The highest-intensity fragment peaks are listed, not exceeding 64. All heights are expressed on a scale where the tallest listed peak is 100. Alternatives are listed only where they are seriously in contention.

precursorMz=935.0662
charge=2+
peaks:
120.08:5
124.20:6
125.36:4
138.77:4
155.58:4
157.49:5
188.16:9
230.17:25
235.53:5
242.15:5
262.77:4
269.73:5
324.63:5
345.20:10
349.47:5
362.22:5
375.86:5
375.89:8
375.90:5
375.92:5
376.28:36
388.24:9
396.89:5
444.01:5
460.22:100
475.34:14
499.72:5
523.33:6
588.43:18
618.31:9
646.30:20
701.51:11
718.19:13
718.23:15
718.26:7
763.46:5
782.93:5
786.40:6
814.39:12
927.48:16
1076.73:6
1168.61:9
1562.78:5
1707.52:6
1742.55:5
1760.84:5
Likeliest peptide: [TMT6plex]-DDWPALLQILVK[TMT6plex]
ID confidence: 99%
Molecular formula: C83[13C]8H147N17[15N]2O22 | Theoretical neutral mass: 1868.1177 Da | Mass error: +0.1 ppm | Residues whose order the peaks leave open: P4-A5, L7-Q8
Peak identities: {"cleaved tag": 230.17, "int. LQ": 242.15, "b1": 345.20, "y1": 376.28, "b2": 460.22, "y2": 475.34, "int. PALLQ": 523.33, "y3": 588.43, "a3": 618.31, "b3": 646.30, "y4": 701.51, "a5": 786.40, "b5": 814.39, "b6": 927.48, "b8": 1168.61}

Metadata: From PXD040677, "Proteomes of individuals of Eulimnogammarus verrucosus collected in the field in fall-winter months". The peptides result from digestion with trypsin. The peptides were measured on Q Exactive HF. Multiply charged fragments may be listed at their singly charged m/z, since the data were charge-deconvoluted.